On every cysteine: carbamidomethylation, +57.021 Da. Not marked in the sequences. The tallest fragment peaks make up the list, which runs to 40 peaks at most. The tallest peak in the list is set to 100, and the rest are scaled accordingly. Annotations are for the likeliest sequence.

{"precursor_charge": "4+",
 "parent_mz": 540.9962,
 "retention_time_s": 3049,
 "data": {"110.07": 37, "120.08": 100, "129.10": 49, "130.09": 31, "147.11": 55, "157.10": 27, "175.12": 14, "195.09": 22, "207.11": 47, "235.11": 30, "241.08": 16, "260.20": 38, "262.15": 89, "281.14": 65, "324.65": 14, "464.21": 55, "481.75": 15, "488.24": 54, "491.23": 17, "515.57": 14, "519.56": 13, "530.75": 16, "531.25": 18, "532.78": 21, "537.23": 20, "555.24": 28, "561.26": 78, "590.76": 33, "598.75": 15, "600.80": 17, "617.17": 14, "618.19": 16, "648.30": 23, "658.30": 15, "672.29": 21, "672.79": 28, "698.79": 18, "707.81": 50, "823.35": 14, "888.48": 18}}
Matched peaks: 110.07 imm(H); 120.08 imm(F); 175.12 y1; 207.11 a2; 235.11 b2; 262.15 y2; 281.14 y5^2; 324.65 y6^2; 464.21 y4; 561.26 y5; 648.30 y6; 672.29 b12^2; 672.79 b12^2+i; 707.81 b13^2
Match: FSPSHSSM(ox)SHLEAVSPSDSR (prob. 0.90)
Calculated mass: 2159.9542 Da; Mass error: +0.7 ppm; Explained intensity: 52%; Bonds covered: 8 of 19; Observed mass: 2159.956 Da

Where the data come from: Digestion enzyme: trypsin. The method of fragmentation was HCD.